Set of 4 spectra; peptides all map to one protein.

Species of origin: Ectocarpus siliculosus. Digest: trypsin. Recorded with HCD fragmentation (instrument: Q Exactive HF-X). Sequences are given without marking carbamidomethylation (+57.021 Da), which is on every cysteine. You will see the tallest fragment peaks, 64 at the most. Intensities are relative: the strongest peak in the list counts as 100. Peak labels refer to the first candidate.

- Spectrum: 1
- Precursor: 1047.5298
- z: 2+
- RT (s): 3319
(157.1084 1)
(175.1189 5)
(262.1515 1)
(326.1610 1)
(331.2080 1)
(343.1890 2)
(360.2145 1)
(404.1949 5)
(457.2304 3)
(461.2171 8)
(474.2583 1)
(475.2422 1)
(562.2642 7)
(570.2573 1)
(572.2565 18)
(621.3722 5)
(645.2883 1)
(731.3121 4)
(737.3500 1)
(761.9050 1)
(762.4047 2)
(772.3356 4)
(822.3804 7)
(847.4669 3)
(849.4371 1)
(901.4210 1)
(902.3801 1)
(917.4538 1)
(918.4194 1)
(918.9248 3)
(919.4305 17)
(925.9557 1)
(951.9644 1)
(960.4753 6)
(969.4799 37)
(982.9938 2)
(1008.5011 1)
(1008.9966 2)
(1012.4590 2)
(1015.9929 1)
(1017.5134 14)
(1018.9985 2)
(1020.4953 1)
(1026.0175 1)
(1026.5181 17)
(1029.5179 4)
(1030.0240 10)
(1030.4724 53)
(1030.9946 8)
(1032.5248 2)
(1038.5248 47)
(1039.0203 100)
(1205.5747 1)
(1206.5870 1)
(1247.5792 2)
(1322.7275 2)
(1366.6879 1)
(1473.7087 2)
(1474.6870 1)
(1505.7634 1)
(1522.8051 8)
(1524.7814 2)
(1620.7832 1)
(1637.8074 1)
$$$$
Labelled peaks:
157.1084 → y(1)-H2O
175.1189 → y(1)
262.1515 → y(2)
326.1610 → b(2)-NH3
343.1890 → b(2)
457.2304 → b(3)
572.2565 → b(4)
621.3722 → y(5)
737.3500 → b(12)++
761.9050 → y(13)++
762.4047 → y(13)++ 13C
772.3356 → b(6)
847.4669 → y(7)
951.9644 → b(16)-NH3++
960.4753 → b(16)++
1038.5248 → p-H2O++
1039.0203 → p-NH3++
1247.5792 → b(10)
1322.7275 → y(11)
1473.7087 → b(12)
1505.7634 → y(13)-NH3
1522.8051 → y(13)
1620.7832 → b(13)
1637.8074 → y(14)
Proposed sequence: WRNDAEVGYRPEFLVSR (0.99)

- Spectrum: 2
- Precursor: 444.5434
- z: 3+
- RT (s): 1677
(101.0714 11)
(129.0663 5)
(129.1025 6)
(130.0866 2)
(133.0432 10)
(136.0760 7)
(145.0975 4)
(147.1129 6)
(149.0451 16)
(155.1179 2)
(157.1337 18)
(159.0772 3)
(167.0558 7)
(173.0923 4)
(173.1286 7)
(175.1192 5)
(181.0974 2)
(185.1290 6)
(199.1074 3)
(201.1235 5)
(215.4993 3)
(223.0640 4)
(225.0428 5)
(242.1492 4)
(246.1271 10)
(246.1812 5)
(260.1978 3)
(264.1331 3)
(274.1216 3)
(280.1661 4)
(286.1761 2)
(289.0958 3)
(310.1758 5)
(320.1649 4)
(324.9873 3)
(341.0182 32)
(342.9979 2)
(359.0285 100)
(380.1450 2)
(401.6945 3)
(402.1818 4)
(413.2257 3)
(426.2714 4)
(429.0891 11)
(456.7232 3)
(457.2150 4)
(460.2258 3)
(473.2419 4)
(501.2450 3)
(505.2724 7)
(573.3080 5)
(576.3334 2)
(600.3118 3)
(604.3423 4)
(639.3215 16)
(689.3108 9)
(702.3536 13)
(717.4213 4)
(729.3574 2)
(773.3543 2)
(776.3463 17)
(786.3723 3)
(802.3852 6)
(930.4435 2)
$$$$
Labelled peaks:
101.0714 → a(2)
129.0663 → b(2)
133.0432 → Imm-C(cam)
136.0760 → Imm-Y
175.1192 → y(1)
289.0958 → b(3)
320.1649 → y(5)++
401.6945 → y(6)++
402.1818 → b(4)
413.2257 → y(3)
456.7232 → y(7)-H2O++
457.2150 → y(7)-NH3++
639.3215 → y(5)
802.3852 → y(6)
930.4435 → y(7)
Proposed sequence: GACLQYPEHTR (0.99)
Probable second peptide in the scan: TALVTGATR, charge 2, m/z 445.26; its peaks: b(2) 173.0923, b(3) 286.1761, y(5) 505.2724, y(6) 604.3423, y(7) 717.4213

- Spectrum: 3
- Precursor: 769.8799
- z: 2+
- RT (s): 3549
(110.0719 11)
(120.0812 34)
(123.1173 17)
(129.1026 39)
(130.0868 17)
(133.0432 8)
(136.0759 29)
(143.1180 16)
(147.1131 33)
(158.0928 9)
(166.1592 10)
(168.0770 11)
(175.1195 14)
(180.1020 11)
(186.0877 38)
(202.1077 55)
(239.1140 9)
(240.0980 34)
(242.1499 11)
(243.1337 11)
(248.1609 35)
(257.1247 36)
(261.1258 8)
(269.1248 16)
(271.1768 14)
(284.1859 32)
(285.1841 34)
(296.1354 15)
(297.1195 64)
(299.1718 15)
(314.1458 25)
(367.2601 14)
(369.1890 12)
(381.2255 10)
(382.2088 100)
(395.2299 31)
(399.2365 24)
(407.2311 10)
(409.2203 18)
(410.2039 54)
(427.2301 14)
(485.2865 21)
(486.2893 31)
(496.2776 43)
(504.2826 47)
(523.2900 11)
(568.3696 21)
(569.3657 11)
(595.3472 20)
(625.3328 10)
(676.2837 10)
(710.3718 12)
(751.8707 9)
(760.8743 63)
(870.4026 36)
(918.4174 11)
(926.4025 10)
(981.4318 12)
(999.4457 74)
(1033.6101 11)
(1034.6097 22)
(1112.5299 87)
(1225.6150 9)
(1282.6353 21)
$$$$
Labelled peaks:
120.0812 → Imm-F
129.1026 → y(1)-H2O
130.0868 → y(1)-NH3
133.0432 → Imm-C(cam)
147.1131 → y(1)
158.0928 → a(2)
168.0770 → b(2)-H2O
186.0877 → b(2)
239.1140 → b(3)-H2O
240.0980 → b(3)-NH3
242.1499 → int(AGI)
243.1337 → int(IE)
248.1609 → y(2)
257.1247 → b(3)
296.1354 → b(4)-H2O
297.1195 → b(4)-NH3
299.1718 → int(GAGI)
314.1458 → b(4)
395.2299 → y(3)
399.2365 → a(5)
409.2203 → b(5)-H2O
410.2039 → b(5)-NH3
427.2301 → b(5)
496.2776 → y(4)
523.2900 → b(6)-NH3
595.3472 → y(5)
710.3718 → y(6)
760.8743 → p-H2O++
870.4026 → y(7)
926.4025 → b(9)-H2O
981.4318 → y(8)-H2O
999.4457 → y(8)
1112.5299 → y(9)
1225.6150 → y(10)
1282.6353 → y(11)
Proposed sequence: QGAGIIECDVTFTK (0.99)

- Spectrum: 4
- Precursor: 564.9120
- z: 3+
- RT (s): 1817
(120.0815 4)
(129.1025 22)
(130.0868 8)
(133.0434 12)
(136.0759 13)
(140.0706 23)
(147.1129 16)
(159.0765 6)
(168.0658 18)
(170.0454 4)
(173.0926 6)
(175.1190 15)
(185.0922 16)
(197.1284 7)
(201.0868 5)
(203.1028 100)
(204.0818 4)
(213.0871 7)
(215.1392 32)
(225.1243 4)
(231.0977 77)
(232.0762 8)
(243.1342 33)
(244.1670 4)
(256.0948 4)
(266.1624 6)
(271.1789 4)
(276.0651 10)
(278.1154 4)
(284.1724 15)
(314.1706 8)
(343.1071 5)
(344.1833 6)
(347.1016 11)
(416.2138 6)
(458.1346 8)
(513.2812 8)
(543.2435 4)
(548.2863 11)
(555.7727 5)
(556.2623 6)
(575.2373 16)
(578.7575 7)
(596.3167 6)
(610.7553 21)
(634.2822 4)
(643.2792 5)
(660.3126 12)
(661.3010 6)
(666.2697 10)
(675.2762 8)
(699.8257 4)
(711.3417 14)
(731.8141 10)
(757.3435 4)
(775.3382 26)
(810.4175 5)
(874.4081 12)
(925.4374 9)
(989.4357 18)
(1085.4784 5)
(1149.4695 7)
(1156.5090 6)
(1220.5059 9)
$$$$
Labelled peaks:
129.1025 → y(1)-H2O
130.0868 → y(1)-NH3
133.0434 → Imm-C(cam)
147.1129 → y(1)
173.0926 → int(EA-CO)
201.0868 → int(EA)
203.1028 → a(2)
204.0818 → int(AC-CO)
213.0871 → b(2)-H2O
215.1392 → int(EL-CO)
225.1243 → int(EL-H2O)
231.0977 → b(2)
232.0762 → int(AC)
243.1342 → int(EL)
266.1624 → y(2)-H2O
276.0651 → int(CD)
284.1724 → y(2)
314.1706 → int(LEA)
344.1833 → b(3)
347.1016 → int(ACD)
513.2812 → y(4)
575.2373 → y(9)++
578.7575 → y(10)-CH4SO++
596.3167 → y(5)-CH4SO
610.7553 → y(10)++
643.2792 → y(11)-CH4SO++
660.3126 → y(5)
666.2697 → y(11)-H2O++
675.2762 → y(11)++
711.3417 → y(6)-CH4SO
731.8141 → y(12)++
775.3382 → y(6)
874.4081 → y(7)
925.4374 → y(8)-CH4SO
989.4357 → y(8)
1149.4695 → y(9)
1156.5090 → y(10)-CH4SO
1220.5059 → y(10)
Proposed sequence: TELEACDVDM[Oxidation]TQHK (0.99)

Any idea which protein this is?
glycerophosphodiester phosphodiesterase (Esi_0132_0008, D8LEK2).

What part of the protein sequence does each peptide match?
WRNDAEVGYRPEFLVSR (30-46), TELEACDVDMTQHK (54-67), GACLQYPEHTR (74-84), QGAGIIECDVTFTK (93-106).

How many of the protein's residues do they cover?
56 out of 416 residues (13%).